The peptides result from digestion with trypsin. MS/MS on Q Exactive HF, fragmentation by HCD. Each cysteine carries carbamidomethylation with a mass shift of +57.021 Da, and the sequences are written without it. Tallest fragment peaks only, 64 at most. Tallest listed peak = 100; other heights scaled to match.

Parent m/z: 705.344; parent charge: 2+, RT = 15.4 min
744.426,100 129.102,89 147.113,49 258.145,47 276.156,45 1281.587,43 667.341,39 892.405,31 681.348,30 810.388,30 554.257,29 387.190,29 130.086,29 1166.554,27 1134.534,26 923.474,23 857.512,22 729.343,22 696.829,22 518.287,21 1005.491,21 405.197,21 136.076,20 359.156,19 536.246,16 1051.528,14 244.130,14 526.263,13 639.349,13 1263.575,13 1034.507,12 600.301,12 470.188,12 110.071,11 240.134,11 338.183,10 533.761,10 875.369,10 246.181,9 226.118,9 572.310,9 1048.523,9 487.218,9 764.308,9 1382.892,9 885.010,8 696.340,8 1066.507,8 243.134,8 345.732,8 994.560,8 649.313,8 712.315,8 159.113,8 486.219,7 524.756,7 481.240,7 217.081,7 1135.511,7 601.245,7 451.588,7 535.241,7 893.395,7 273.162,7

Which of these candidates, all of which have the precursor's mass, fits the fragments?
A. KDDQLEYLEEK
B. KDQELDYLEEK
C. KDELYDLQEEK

Pick A, KDDQLEYLEEK.

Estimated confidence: firm
Annotation: {"y(1)-H2O": 129.102, "y(1)": 147.113, "y(2)-H2O": 258.145, "y(2)": 276.156, "y(10)": 1281.587, "b(7)": 892.405, "y(5)": 681.348, "y(6)": 810.388, "y(3)-H2O": 387.190, "y(1)-NH3": 130.086, "y(9)": 1166.554, "b(9)": 1134.534, "y(7)": 923.474, "b(6)": 729.343, "p-NH3++": 696.829, "y(4)": 518.287, "b(8)": 1005.491, "y(3)": 405.197, "imm. Y": 136.076, "b(3)": 359.156, "y(8)": 1051.528, "b(2)": 244.130, "y(8)++": 526.263, "b(10)": 1263.575, "y(8)-NH3": 1034.507, "b(5)": 600.301, "b(4)-NH3": 470.188, "b(2)-H2O": 226.118, "b(4)": 487.218, "p-H2O++": 696.340, "LE internal": 243.134, "b(6)-NH3": 712.315, "DQLE internal": 486.219, "EYLE internal": 535.241}